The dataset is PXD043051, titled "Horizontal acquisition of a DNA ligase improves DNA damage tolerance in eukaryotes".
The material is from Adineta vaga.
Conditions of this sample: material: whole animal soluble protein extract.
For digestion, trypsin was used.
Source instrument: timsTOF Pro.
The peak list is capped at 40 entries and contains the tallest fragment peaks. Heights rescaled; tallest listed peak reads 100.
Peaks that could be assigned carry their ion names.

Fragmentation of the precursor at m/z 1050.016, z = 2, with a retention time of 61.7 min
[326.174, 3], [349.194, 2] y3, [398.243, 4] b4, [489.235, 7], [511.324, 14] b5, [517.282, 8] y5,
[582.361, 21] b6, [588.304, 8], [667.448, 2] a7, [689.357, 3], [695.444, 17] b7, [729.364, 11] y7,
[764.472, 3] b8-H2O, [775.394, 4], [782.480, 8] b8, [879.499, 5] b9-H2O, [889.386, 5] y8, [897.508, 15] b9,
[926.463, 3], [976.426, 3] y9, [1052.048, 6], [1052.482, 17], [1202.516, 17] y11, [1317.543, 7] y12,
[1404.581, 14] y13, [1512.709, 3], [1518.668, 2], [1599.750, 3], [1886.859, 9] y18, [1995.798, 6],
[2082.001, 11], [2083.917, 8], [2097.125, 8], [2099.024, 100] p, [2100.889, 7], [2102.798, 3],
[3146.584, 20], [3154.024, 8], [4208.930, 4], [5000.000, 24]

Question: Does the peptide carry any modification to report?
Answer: Modified: yes (carbamidomethylation on C13).

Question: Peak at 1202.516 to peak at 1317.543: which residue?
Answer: The interval measures 115.027 and matches aspartate (D), residue mass 115.027.

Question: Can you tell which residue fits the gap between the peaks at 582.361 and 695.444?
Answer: Between the peaks lies a gap of 113.083, matching leucine or isoleucine (L/I), for which the residue mass is 113.084.

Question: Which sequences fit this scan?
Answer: VIQGLALSDPESC(cam)PDPAAMK, 99%

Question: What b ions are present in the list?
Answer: b4, b5, b6, b7, b8 and b9.

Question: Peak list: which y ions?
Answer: y3, y5, y7, y8, y9, y11, y12, y13 and y18.